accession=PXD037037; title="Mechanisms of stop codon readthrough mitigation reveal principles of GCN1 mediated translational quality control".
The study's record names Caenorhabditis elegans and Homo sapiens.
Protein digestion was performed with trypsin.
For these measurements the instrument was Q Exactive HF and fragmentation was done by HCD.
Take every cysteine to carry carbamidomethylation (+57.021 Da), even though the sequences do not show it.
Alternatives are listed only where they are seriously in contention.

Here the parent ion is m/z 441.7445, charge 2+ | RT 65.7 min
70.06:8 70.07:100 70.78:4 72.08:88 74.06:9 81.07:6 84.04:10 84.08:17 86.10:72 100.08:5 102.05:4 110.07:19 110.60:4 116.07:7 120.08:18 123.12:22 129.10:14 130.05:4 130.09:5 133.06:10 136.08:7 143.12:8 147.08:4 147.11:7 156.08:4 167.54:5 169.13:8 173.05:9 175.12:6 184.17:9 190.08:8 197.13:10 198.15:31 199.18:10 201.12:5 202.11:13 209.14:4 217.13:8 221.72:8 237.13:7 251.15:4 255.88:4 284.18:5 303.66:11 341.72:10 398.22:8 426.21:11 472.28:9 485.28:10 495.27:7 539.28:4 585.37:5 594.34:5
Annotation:
P immonium: 70.07
V immonium: 72.08
L/I immonium: 86.10
H immonium: 110.07
F immonium: 120.08
y4: 426.21
y1: 133.06
b2: 197.13
y2-NH3: 173.05
a2: 169.13
y2: 190.08
int FIH: 398.22
int HV: 237.13
int PFIH: 495.27
b5: 594.34
int IH: 251.15
int HV-CO: 209.14
Peptide call: VPFIHVGN - 80%
Measured neutral mass: 881.474 Da